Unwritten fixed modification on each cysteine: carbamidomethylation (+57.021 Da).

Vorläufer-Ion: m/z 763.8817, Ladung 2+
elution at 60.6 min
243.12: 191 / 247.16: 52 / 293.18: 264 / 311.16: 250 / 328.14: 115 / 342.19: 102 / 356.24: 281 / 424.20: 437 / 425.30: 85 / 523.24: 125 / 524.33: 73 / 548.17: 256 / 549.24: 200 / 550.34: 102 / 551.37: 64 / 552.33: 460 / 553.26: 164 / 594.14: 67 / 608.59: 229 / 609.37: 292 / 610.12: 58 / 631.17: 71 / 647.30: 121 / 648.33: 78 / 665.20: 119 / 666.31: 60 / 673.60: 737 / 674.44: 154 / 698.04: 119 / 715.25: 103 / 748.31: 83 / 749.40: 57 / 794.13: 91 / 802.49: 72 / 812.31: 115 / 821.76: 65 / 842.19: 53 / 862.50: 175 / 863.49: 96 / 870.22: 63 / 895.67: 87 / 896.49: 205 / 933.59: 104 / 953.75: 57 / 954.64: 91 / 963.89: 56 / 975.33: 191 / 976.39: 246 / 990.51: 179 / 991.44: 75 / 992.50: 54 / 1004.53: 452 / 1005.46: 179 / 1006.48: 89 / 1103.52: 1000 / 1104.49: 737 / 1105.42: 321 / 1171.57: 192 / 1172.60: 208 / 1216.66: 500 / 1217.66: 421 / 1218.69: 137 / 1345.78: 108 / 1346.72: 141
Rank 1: VGAGAPVYM[Oxidation]AAVLEY 0.99
Molecular formula: C70H107N15O21S; Explained intensity: 54%; Bond coverage: 9 of 14; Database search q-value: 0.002; Precursor neutral mass: 1525.749 Da
Matched peaks: 293.18 -> y2-H2O+ | 311.16 -> y2+ | 328.14 -> a5+ | 356.24 -> b5+ | 424.20 -> y3+ | 523.24 -> y4+ | 552.33 -> b7+ | 553.26 -> b7+ isotope | 647.30 -> y6-H2O+ | 715.25 -> b8+ | 812.31 -> y7+ | 862.50 -> b9+ | 863.49 -> b9+ isotope | 933.59 -> b10+ | 975.33 -> y8+ | 1004.53 -> b11+ | 1005.46 -> b11+ isotope | 1103.52 -> b12+ | 1104.49 -> b12+ isotope | 1171.57 -> y10+ | 1216.66 -> b13+ | 1217.66 -> b13+ isotope | 1345.78 -> b14+

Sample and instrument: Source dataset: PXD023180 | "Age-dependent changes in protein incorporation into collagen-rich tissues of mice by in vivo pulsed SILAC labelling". The sample material stems from Mus musculus. Sample details: treatment: pulsed SILAC heavy lysine diet. The sample was digested using trypsin. Fragmented by CID. Low-resolution MS/MS; allow 0.5 m/z on fragment masses.